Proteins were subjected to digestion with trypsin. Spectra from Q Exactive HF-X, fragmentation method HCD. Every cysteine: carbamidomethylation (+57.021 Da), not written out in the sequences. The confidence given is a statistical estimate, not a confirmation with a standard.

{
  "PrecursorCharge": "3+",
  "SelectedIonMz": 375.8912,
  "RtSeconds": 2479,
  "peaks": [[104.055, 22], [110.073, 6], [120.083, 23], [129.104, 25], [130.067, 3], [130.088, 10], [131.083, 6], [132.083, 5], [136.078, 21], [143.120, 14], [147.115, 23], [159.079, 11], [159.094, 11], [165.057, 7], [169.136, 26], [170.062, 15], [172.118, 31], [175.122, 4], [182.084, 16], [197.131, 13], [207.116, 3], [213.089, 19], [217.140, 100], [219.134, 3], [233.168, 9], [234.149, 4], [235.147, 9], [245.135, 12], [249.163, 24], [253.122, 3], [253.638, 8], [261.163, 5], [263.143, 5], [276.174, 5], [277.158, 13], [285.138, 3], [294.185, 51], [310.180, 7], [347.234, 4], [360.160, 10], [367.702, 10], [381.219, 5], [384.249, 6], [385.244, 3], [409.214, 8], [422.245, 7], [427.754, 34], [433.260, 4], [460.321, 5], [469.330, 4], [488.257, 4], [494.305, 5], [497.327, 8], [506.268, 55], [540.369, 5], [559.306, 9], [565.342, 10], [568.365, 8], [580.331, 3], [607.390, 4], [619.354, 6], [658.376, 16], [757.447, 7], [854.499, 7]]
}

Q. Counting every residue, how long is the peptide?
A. It has 10 residues.

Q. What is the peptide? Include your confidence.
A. TGLPVVHFQK (confidence 0.95)

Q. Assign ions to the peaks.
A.
* 427.754 = y7²⁺
* 129.104 = y1-H2O
* 147.115 = y1
* 120.083 = immonium F
* 658.376 = y5
* 159.079 = b2
* 130.088 = y1-NH3
* 559.306 = y4
* 422.245 = y3
* 757.447 = y6
* 854.499 = y7
* 131.083 = a2
* 110.073 = immonium H

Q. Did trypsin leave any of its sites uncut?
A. No site was missed.

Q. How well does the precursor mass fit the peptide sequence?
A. Error +15.6 ppm vs. calculated m/z 375.8854.